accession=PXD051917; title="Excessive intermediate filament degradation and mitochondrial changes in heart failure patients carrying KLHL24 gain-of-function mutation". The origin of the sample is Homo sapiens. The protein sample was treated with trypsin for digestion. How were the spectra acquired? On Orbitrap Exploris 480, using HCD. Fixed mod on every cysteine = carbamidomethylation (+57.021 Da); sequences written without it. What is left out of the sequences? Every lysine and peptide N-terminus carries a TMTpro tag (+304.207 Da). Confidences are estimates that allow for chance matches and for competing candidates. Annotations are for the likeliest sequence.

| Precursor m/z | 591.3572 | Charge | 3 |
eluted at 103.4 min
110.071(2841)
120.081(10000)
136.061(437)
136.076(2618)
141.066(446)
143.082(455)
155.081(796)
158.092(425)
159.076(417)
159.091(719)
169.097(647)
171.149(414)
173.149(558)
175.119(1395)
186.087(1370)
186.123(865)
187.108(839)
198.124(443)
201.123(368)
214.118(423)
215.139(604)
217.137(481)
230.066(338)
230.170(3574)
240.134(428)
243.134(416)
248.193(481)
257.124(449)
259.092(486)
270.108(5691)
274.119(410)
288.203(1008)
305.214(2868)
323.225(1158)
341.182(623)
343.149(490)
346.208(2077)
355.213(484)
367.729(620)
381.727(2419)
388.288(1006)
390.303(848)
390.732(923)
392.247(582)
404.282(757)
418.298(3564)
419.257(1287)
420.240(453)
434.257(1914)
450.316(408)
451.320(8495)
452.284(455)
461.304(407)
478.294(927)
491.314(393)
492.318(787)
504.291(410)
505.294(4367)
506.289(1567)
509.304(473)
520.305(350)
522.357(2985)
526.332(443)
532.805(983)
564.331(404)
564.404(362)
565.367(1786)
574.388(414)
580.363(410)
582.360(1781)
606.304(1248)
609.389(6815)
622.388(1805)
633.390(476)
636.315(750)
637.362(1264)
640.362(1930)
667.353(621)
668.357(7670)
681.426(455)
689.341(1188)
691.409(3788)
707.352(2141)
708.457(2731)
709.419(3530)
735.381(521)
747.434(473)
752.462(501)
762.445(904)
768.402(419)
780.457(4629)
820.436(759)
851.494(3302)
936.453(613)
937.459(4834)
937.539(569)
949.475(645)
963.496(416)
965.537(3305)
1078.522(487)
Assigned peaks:
- imm(F), 120.081
- internal-AAN, 257.124
- tag ion, 305.214
- a1, 390.303
- b1, 418.298
- y1, 451.320
- y6-H2O^2, 452.284
- y2, 522.357
- b2, 565.367
- y3, 609.389
- b3, 622.388
- a4, 681.426
- b4-H2O, 691.409
- y4, 708.457
- b4, 709.419
- a5, 752.462
- b5-H2O, 762.445
- b5, 780.457
- b6, 851.494
- a7, 937.539
- b7, 965.537
Possible sequences:
- LFGSAANVVSAK, 99%
Modified residues: only the fixed ones; Formula: C68[13C]14H136N16[15N]4O22; Precursor error: +0.5 ppm; Bonds covered: 11 of 11; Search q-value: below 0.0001; Order not fixed by the main ion series: none
Probably mixed in: DGETLEELMK (3+, m/z 591.66): y2 582.360, b3 606.304, b4 707.352, b5 820.436, b6 949.475, b7 1078.522